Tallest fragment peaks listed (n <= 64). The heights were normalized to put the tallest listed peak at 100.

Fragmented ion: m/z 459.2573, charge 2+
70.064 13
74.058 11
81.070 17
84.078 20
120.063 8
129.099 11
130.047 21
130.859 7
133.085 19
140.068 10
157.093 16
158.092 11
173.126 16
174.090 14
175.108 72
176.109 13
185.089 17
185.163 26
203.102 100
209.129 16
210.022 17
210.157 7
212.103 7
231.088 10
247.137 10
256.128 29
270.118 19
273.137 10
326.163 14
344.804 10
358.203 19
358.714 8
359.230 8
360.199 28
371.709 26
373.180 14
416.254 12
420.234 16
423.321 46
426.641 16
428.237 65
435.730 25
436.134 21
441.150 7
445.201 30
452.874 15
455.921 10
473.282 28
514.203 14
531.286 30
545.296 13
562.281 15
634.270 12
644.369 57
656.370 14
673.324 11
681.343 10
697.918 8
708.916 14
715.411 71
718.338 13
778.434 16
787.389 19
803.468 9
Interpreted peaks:
mz,ion
416.254,y3
531.286,y4
644.369,y5
715.411,y6
358.203,y6++
203.102,b2
158.092,y1-NH3
185.089,b2-H2O
256.128,b3-H2O
175.108,a2
Leading candidate: TTALDIQR
Conf.: 0.95
Error: +2.5 ppm | Organism: Haloferax mediterranei | Precursor neutral mass: 916.500 Da | Stretches of unproven order: I6-R8

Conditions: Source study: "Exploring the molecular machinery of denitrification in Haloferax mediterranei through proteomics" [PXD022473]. Biological source: Haloferax mediterranei ATCC 33500. Sample conditions: strain: R-4 (ATCC 33500); material: membrane fraction (detergent micelles); genotype: wild type; treatment: anaerobic with 50 mM nitrate (denitrifying); time: 6 days anaerobic incubation; medium: 20% salt water with 0.5% yeast extract; extract: Triton X-100 solubilised membrane proteins; method: reversed-phase peptide LC, positive ESI QTOF, Auto MS/MS. Digestion: trypsin. Fragmentation used: CID.